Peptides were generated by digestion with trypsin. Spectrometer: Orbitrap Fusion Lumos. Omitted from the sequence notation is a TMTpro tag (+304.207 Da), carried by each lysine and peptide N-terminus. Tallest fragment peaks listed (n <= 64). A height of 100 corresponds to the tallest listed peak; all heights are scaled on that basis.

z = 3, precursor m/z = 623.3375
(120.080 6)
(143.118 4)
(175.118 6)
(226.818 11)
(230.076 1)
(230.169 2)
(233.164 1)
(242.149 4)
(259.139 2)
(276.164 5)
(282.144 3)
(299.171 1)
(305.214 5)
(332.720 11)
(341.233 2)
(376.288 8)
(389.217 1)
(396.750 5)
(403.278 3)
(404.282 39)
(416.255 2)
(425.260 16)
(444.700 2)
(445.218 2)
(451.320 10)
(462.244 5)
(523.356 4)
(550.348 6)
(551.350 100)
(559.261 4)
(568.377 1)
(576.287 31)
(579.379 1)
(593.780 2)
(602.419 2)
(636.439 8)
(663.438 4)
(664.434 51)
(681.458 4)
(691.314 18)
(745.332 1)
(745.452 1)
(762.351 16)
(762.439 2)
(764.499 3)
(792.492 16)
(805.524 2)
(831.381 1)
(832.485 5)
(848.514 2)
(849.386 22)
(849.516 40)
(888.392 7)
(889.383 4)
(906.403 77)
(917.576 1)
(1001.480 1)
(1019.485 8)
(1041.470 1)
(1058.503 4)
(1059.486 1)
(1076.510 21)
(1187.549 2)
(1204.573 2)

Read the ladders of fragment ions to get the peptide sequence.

Charge 3+ and m/z 623.3375 put the neutral mass of the precursor at 1866.991 Da.

y-ion series, C-terminus onward, starting at 19.018 (water plus a proton):
y1 175.118: +156.100 = R
y2 276.164: +101.046 = T
y3 462.244: +186.080 = W
y4 576.287: +114.043 = N
y5 691.314: +115.027 = D
y6 762.351: +71.037 = A
y7 849.386: +87.035 = S
y8 906.403: +57.017 = G
y9 1019.485: +113.082 = L/I
y10 1076.510: +57.025 = G
y11 1204.573: +128.063 = Q
Interval from the last y ion to the full peptide (MH+): 663.42 = a stretch of undetermined residues

b series, read from the N-terminus, starting from a proton (1.007):
b1 404.282: +403.275 = V with the terminal +304.21
b2 551.350: +147.068 = F
b3 664.434: +113.084 = L/I
b4 792.492: +128.058 = Q
b5 849.516: +57.024 = G

The matched peptide is VFLQGLGSADNWTR, calculated mass 1866.991 Da. Telling L from I takes more than these masses.

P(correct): 0.99
Interpreted peaks:
ion	m/z
b(2)	551.350
y(8)	906.403
b(3)	664.434
b(5)	849.516
b(1)	404.282
y(4)	576.287
y(7)	849.386
y(10)	1076.510
y(5)	691.314
y(6)	762.351
b(4)	792.492
a(3)	636.439
y(9)	1019.485
a(1)	376.288
y(8)-H2O	888.392
y(1)	175.118
Imm-F	120.080
y(2)	276.164
b(5)-NH3	832.485
y(3)	462.244
intact tag	305.214
a(2)	523.356
y(4)-NH3	559.261
y(10)-H2O	1058.503
y(8)-NH3	889.383
int. LQ	242.149
a(4)	764.499
y(11)-NH3	1187.549
y(3)-NH3	445.218
y(8)-H2O^2	444.700
y(2)-NH3	259.139
y(11)	1204.573
y(11)-H2O^2	593.780
y(9)-H2O	1001.480
int. DN	230.076
y(10)-NH3	1059.486
int. LQG	299.171
int. FLQ	389.217